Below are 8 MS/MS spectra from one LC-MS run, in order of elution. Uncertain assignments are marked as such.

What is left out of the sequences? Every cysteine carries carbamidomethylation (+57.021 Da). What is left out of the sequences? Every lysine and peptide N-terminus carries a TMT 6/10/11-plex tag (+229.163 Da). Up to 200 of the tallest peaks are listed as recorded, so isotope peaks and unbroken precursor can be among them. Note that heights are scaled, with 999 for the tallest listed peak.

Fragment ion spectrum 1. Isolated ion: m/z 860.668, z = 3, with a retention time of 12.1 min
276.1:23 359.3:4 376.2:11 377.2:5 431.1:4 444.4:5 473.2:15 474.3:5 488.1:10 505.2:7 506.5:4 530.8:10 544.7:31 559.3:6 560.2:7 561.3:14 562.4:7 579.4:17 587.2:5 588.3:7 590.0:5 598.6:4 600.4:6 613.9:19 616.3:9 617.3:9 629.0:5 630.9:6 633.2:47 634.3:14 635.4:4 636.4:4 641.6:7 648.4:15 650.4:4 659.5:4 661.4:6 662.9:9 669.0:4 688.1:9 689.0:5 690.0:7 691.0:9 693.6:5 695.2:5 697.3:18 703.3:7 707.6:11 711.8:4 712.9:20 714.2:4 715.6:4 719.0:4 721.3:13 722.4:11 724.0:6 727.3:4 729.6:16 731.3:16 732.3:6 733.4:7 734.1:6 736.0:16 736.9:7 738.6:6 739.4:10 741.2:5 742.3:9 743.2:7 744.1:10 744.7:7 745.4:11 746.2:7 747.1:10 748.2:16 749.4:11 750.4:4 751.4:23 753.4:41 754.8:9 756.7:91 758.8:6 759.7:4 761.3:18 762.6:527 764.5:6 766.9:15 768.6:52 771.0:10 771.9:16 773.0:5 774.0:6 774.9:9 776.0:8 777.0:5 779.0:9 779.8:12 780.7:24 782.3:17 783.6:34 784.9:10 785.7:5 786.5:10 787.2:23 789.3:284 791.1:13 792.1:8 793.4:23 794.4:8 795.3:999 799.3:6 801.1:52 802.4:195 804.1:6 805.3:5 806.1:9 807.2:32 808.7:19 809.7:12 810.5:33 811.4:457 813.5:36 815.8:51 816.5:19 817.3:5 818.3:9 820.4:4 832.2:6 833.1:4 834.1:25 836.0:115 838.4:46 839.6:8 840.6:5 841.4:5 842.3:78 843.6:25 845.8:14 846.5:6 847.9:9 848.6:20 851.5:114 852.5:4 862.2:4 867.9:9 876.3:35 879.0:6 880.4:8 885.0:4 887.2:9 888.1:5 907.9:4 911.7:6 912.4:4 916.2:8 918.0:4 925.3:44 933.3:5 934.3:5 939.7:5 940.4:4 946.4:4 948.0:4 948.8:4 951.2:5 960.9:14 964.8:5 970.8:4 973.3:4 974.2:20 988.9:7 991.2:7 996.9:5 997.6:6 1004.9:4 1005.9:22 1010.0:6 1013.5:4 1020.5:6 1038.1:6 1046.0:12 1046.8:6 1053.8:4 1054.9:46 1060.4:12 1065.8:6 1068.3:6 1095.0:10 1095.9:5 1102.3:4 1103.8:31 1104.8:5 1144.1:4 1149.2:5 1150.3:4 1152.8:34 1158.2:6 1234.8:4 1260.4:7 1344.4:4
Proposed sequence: EEENKS[+79.9663]S[+79.9663]S[+79.9663]EGGDAGNDTR 0.85
Peak assignments: y2 276.1; y6 633.2; b5++ 544.7; b8++ 795.3; b16++ 1152.8; y14-H3PO4++ 876.3; b16-H3PO4++ 1103.8; y6 isotope 634.3

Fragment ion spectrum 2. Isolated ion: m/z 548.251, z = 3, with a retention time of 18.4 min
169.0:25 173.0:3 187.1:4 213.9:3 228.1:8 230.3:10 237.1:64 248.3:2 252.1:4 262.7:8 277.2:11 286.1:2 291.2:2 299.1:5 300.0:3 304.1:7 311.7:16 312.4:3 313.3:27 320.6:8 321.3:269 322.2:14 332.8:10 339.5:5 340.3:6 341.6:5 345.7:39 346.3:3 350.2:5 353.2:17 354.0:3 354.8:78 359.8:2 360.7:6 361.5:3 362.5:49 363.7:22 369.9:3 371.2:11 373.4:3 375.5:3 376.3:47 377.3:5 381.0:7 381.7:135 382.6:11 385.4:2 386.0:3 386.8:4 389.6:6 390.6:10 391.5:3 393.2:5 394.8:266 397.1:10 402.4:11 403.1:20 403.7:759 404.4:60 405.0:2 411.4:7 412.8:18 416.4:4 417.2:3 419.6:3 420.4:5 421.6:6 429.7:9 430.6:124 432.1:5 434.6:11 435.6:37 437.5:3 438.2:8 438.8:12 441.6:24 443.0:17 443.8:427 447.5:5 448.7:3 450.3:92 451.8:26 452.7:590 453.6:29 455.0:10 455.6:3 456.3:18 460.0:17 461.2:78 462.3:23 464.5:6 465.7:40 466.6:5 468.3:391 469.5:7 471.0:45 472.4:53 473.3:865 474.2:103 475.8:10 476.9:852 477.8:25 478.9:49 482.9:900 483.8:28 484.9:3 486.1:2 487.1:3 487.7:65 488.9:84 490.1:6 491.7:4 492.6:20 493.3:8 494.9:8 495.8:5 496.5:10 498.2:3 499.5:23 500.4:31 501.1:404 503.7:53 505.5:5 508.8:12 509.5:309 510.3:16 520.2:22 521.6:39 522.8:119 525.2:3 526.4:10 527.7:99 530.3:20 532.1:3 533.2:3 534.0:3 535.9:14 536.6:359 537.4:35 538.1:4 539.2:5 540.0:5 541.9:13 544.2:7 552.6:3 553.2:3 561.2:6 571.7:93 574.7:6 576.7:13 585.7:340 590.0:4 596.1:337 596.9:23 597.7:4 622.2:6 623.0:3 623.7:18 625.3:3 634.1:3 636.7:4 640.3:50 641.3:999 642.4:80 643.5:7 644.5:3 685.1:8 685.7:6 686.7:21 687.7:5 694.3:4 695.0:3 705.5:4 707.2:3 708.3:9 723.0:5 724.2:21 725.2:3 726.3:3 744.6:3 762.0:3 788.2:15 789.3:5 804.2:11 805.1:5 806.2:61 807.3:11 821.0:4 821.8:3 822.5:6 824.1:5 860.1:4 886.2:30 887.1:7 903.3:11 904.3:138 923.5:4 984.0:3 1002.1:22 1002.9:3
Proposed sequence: S[+79.9663]RS[+79.9663]TT[+79.9663]PAPK 0.65; S[+79.9663]RST[+79.9663]T[+79.9663]PAPK 0.20; S[+79.9663]RS[+79.9663]T[+79.9663]TPAPK 0.15
Peak assignments (first sequence): y1 376.3; y2 473.3; y4 641.3; y4++ 321.3; b7++ 585.7; b5-H3PO4 904.3; b5-H3PO4++ 452.7; y1 isotope 377.3; y2 isotope 474.2; y4 isotope 642.4

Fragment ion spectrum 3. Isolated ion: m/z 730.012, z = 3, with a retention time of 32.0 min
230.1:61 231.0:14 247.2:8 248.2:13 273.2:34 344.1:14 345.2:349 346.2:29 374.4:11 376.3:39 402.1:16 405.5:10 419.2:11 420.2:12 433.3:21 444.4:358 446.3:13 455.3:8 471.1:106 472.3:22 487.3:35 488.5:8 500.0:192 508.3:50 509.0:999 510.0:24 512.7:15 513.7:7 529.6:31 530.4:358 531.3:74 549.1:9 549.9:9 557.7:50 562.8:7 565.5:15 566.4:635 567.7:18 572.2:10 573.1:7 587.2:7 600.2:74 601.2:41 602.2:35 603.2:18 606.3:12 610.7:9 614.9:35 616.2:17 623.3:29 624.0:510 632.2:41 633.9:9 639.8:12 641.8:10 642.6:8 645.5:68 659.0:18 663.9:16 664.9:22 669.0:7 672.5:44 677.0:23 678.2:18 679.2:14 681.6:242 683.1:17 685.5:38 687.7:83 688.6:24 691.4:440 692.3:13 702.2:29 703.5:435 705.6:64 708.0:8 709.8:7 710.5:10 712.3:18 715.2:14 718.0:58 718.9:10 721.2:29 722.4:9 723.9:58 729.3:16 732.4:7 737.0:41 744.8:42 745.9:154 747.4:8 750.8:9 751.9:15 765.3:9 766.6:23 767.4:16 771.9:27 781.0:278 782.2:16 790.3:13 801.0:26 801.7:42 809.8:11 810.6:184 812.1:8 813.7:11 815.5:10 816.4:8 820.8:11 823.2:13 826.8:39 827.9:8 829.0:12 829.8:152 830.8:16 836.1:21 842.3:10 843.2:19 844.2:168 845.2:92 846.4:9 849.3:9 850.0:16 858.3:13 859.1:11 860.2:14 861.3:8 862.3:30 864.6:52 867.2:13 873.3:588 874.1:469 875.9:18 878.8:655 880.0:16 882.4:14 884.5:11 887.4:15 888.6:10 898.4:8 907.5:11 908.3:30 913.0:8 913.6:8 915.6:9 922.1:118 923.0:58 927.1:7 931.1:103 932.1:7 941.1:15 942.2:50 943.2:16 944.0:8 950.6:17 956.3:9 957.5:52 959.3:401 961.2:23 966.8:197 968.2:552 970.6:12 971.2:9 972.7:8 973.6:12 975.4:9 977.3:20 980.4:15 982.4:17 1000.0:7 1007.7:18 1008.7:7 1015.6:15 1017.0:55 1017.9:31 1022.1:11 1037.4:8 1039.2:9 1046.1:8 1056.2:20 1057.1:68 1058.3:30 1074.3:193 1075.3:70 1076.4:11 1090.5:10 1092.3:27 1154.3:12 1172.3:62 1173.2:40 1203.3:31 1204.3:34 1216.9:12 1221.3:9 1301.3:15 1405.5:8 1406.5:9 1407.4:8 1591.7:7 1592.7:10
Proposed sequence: N[+0.9840]GS[+79.9663]EEDDDEKPGK 0.90
Peak assignments: y1 376.3; y2 433.3; y3 530.4; y4++ 444.4; y5++ 509.0; y6++ 566.4; y7++ 624.0; y8++ 681.6; y9++ 745.9; y10++ 810.6; y12++ 922.1; b1 345.2; b6 942.2; b8 1172.3; b11++ 878.8; y5-H2O++ 500.0; y12-H3PO4++ 873.3; b3-H3PO4 471.1; b4-H3PO4 600.2; b6-H3PO4 844.2; b7-H3PO4 959.3; b8-H3PO4 1074.3; b9-H3PO4 1203.3; b10-H3PO4++ 781.0; b10++ or b11-H3PO4++ 829.8; b3-H3PO4 isotope 472.3; y3 isotope 531.3; b6-H3PO4 isotope 845.2; b6 isotope 943.2; b8-H3PO4 isotope 1075.3; b8 isotope 1173.2

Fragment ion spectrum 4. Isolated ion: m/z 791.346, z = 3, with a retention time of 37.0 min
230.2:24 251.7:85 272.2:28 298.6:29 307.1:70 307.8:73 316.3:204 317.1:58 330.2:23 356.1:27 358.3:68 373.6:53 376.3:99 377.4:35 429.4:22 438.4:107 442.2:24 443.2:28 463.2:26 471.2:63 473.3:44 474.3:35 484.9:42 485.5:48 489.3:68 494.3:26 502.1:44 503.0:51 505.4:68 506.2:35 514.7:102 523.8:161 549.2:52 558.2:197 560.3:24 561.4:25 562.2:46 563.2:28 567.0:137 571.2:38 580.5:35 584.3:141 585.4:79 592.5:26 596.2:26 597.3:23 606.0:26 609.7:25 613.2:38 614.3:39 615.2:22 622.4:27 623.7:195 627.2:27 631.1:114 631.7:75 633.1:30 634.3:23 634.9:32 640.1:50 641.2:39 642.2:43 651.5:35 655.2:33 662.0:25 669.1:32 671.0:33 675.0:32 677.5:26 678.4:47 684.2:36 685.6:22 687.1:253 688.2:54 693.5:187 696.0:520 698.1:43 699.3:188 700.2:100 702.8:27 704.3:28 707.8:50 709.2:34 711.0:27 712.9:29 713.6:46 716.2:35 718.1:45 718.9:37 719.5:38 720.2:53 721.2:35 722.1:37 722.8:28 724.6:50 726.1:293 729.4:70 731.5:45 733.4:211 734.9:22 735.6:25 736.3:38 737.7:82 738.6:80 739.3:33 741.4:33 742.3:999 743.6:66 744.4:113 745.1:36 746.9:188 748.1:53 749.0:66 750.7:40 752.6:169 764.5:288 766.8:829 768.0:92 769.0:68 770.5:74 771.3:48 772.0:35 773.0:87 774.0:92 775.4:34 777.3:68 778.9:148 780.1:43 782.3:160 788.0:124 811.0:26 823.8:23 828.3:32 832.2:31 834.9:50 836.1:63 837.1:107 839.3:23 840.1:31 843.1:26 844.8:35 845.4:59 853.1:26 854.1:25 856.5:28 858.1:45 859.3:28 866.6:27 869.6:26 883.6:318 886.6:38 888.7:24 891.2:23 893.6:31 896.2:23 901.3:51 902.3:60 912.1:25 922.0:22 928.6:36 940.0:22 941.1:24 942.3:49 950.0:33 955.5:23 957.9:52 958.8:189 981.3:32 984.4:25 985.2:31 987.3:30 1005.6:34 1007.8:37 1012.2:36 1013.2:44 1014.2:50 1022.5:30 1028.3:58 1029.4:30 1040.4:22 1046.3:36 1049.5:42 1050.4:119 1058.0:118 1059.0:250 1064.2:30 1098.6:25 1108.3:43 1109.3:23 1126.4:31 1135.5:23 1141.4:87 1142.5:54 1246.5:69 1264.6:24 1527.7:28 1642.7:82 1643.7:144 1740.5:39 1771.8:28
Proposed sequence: QLLDS[+79.9663]DEEQEEDEGRNR with an M+1 precursor 0.98
Peak assignments: y4++ 251.7; y5++ 316.3; y7++ 438.4; y9++ 567.0; y11++ 696.0; y13++ 837.1; b1 358.3; b2 471.2; b3 584.3; b4 699.3; y12-H2O++ 744.4; y13-H3PO4++ 788.0; y16-H3PO4++ 958.8; b6-H3PO4 883.6; b11-H3PO4 1527.7; b11-H3PO4++ 764.5; b12-H3PO4 1642.7; b13-H3PO4 1771.8; b16-H3PO4++ 1050.4; y5 or y10++ 631.1; b4 isotope 700.2

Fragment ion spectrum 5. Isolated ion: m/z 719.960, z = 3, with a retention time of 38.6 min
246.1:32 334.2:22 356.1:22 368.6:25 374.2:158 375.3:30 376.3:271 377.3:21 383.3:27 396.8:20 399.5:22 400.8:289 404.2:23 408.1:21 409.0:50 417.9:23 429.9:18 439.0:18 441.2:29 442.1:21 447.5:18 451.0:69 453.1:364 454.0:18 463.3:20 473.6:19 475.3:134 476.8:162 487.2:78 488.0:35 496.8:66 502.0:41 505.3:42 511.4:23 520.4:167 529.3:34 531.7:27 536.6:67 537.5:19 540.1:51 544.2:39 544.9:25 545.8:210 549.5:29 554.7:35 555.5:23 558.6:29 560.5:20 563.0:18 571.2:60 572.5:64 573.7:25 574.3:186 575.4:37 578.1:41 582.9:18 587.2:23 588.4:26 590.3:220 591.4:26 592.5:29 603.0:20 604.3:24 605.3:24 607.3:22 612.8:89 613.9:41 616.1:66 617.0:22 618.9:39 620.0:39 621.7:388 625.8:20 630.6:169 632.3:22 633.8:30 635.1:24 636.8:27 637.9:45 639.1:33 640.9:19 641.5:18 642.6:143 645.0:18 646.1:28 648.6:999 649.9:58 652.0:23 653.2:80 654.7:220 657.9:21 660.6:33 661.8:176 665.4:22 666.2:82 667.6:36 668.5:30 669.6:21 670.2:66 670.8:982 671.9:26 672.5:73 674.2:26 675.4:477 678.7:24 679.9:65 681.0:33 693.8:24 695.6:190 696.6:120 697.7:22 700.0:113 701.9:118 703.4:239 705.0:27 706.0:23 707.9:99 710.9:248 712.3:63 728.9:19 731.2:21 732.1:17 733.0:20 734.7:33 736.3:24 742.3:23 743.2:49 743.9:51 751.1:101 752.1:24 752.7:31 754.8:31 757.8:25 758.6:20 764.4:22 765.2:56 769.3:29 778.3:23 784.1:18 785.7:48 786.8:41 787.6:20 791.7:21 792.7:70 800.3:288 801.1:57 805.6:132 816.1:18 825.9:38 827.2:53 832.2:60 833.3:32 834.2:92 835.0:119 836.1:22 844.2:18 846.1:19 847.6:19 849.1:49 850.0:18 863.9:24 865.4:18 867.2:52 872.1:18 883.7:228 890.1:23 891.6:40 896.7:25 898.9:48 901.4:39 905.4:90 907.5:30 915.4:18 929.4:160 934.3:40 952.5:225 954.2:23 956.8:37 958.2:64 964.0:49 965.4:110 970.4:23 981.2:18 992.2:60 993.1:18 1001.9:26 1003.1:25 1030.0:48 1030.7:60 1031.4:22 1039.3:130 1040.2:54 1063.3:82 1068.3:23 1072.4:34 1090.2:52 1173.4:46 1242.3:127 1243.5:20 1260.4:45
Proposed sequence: AAS[+79.9663]PES[+79.9663]ASST[+79.9663]PESLQAR 0.60; AAS[+79.9663]PES[+79.9663]ASS[+79.9663]TPESLQAR 0.35
Peak assignments (first sequence): y2 246.1; y3 374.2; y4 487.2; y5 574.3; y6 703.4; y7 800.3; y7++ 400.8; y16++ 929.4; b8++ 545.8; y12-H3PO4++ 648.6; b3-H3PO4 441.2; b7-H3PO4 905.4; b10-H3PO4++ 630.6; b10-H2O++ 670.8; y3 isotope 375.3; y5 isotope 575.4; y7 isotope 801.1

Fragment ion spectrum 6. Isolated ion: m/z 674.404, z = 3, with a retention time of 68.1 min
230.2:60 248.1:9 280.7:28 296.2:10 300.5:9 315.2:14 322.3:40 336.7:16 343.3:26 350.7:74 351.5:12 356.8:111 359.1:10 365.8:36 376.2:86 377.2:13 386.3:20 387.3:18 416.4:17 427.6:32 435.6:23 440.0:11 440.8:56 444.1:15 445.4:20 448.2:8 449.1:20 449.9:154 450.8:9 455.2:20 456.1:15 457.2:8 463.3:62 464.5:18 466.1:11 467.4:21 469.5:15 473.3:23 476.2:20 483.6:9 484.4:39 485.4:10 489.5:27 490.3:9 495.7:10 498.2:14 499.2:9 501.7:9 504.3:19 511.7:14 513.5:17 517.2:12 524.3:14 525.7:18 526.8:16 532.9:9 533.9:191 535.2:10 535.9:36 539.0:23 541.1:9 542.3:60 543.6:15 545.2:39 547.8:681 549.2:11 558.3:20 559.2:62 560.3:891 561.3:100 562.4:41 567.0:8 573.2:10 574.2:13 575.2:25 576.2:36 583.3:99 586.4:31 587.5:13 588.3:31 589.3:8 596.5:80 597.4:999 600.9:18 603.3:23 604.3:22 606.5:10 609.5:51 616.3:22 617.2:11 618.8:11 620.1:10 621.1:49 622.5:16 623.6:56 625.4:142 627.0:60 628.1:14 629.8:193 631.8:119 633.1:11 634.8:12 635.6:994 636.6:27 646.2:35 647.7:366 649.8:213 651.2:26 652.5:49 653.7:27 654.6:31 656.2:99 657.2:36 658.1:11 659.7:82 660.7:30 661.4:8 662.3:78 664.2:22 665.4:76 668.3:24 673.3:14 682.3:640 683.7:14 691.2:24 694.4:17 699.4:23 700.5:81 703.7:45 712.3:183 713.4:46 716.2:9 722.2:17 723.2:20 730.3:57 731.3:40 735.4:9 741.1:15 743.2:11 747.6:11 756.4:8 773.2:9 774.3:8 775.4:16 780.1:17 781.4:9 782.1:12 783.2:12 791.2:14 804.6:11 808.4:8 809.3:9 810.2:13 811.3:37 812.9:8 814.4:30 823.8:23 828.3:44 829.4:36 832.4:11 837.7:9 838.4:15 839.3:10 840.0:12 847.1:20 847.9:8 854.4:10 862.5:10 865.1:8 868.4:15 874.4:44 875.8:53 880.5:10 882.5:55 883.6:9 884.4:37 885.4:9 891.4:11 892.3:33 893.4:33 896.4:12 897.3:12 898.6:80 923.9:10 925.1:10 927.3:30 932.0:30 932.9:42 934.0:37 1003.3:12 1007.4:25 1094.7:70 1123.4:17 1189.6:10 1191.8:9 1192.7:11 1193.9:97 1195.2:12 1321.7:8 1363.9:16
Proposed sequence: IKPTPVVST[+79.9663]PSK 0.95; IKPTPVVS[+79.9663]TPSK 0.05
Peak assignments (first sequence): y1 376.2; y2 463.3; y3 560.3; b1 343.3; b2 700.5; b4 898.6; b4++ 449.9; b6 1094.7; b6++ 547.8; b7 1193.9; b7++ 597.4; y3-H2O 542.3; y4-H3PO4++ 322.3; y5-H3PO4 730.3; y5-NH3 811.3; b8-H2O++ 631.8; b9-H3PO4++ 682.3; y1 isotope 377.2; y3 isotope 561.3

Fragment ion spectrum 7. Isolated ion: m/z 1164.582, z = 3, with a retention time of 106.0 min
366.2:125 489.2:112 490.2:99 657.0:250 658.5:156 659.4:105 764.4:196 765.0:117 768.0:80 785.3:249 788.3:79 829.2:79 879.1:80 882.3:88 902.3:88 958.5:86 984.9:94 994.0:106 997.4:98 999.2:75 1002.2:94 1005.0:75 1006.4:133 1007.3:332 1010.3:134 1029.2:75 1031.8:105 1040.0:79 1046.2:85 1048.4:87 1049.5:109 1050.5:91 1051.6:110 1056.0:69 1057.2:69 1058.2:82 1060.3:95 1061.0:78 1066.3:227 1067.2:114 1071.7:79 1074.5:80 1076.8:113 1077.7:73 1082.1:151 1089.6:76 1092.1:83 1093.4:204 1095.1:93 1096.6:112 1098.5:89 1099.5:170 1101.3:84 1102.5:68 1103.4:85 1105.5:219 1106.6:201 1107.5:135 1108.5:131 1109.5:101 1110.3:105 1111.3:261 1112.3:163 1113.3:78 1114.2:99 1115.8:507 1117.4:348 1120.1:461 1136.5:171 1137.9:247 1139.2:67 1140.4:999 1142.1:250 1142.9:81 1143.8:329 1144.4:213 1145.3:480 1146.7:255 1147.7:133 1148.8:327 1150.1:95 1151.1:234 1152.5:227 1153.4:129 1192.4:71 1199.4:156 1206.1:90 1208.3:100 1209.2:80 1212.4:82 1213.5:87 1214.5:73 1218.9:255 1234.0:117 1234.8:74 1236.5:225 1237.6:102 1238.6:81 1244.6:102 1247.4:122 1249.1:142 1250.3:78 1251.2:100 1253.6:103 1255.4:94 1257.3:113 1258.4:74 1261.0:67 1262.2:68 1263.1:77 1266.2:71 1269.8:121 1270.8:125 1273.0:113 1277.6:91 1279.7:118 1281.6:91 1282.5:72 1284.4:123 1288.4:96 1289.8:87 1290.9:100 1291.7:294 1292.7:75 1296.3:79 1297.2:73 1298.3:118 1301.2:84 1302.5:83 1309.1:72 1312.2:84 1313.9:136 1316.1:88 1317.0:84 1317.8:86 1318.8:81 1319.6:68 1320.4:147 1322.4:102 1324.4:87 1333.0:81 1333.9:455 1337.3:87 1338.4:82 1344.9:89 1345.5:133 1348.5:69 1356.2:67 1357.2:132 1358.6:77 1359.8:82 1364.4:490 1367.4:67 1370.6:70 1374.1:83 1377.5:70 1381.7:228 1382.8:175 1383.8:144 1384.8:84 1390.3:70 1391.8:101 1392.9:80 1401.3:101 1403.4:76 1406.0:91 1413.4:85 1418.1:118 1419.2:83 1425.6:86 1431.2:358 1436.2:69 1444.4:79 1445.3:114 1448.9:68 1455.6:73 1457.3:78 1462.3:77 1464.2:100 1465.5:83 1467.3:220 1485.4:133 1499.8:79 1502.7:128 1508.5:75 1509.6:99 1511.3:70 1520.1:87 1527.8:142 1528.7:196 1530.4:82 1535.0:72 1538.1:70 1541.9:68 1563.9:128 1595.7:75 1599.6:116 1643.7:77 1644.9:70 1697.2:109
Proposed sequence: CVPAPGAGASGGTS[+79.9663]PSATQPNPAVFIFEHK with an M+1 precursor 0.50; CVPAPGAGASGGTSPS[+79.9663]ATQPNPAVFIFEHK with an M+1 precursor 0.20; CVPAPGAGASGGTSPSAT[+79.9663]QPNPAVFIFEHK with an M+1 precursor 0.05; CVPAPGAGAS[+79.9663]GGTSPSATQPNPAVFIFEHK with an M+1 precursor 0.05
Peak assignments (first sequence): y7 1148.8; y10 1431.2; y11 1527.8; y13++ 879.1; y18++ 1140.4; y26++ 1418.1; y19-H3PO4++ 1120.1; y21-H3PO4++ 1192.4; b14-H3PO4 1381.7; b14-H3PO4 isotope 1382.8

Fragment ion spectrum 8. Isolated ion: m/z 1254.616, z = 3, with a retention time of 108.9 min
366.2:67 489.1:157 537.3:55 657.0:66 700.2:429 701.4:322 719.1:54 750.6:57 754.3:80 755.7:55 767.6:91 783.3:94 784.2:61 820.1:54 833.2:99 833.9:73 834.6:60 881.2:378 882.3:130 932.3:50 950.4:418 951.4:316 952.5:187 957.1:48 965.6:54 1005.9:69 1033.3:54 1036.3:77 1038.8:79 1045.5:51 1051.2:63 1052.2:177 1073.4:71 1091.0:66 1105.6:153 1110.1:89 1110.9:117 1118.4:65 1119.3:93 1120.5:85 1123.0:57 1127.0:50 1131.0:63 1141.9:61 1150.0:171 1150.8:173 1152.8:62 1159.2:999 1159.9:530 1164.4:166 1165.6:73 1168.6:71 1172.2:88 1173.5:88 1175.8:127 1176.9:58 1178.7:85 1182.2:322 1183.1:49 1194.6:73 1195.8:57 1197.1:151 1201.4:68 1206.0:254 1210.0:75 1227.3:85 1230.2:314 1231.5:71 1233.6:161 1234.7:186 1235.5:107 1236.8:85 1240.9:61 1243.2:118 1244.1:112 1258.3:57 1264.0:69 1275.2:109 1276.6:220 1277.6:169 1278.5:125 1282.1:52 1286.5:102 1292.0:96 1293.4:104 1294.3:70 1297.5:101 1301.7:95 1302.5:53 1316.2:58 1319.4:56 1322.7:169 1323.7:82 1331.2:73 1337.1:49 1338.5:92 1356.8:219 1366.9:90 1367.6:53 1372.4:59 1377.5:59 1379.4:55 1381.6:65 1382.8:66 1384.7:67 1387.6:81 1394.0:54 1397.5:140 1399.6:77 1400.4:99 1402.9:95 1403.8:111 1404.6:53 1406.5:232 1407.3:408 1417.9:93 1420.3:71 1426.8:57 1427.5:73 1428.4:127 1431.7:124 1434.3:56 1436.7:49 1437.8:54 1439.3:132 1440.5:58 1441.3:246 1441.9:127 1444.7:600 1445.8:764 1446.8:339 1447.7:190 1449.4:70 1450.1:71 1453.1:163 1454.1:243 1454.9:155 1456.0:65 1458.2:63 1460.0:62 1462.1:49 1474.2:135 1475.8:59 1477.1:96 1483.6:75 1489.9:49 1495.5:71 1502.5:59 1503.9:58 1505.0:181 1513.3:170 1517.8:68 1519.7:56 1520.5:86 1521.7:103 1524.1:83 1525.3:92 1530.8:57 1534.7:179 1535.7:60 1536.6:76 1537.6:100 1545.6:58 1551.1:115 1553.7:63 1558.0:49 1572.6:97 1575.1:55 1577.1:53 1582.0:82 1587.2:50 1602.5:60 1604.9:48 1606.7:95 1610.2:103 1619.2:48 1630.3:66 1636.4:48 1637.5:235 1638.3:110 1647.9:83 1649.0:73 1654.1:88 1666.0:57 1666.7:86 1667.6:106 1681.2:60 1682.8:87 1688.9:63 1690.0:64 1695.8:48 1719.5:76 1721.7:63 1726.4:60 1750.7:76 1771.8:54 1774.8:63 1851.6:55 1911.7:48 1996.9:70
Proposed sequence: GAMPPAPVPAGTPAPPGPATMMPDGTLGLT[+79.9663]PPTTER with an M+1 precursor 0.85
Peak assignments: y6 700.2; y7 881.2; y10 1164.4; y14 1534.7; y21++ 1110.9; y22++ 1159.2; y24++ 1243.2; y25++ 1293.4; b3 489.1; b6 754.3; b8 950.4; b12 1276.6; b14 1444.7; b17 1695.8; y7-H3PO4 783.3; y14-H3PO4 1436.7; y35-H3PO4++ 1688.9; b29-H2O++ 1431.7; y15++ or b7-H2O 833.2; y28++ or y29-H3PO4++ 1406.5; y7 isotope 882.3; b8 isotope 951.4; y10 isotope 1165.6; b12 isotope 1277.6; y14-H3PO4 isotope 1437.8; y14 isotope 1535.7

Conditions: The sample was sourced from Homo sapiens. Recorded for this sample: strain: HEK293T; material: cells; extract: phosphopeptide enrichment (Fe-NTA); fraction: 1. Proteins were cut into peptides with trypsin. Tandem mass spectra were obtained on Orbitrap Fusion Lumos by means of CID fragmentation. Fragments were measured at unit resolution, so match them within 0.5 m/z.